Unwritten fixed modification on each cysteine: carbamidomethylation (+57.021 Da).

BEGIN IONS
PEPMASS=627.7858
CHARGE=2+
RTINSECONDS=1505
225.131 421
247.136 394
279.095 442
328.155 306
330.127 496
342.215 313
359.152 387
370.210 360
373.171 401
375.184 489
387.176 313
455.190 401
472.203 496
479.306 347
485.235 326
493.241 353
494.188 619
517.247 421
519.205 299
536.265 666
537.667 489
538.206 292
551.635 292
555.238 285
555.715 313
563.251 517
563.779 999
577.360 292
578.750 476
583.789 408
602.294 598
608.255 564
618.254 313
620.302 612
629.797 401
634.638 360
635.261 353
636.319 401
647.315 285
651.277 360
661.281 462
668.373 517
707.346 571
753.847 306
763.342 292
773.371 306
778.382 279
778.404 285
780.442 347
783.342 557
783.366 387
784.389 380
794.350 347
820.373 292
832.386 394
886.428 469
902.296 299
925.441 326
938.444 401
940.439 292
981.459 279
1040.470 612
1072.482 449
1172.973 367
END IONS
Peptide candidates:
* DVDAAYMNKVE: moderate, 65%
Measured neutral mass: 1253.557 Da
Peak annotations: 620.302 -> y5; 783.366 -> y6; 925.441 -> y8; 1040.470 -> y9; 330.127 -> b3; 472.203 -> b5; 635.261 -> b6; 602.294 -> y5-H2O

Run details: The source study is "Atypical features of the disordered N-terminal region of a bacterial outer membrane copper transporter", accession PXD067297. The sample under study is from Caulobacter vibrioides NA1000. Digested with trypsin. What were the spectra measured on? timsTOF Pro.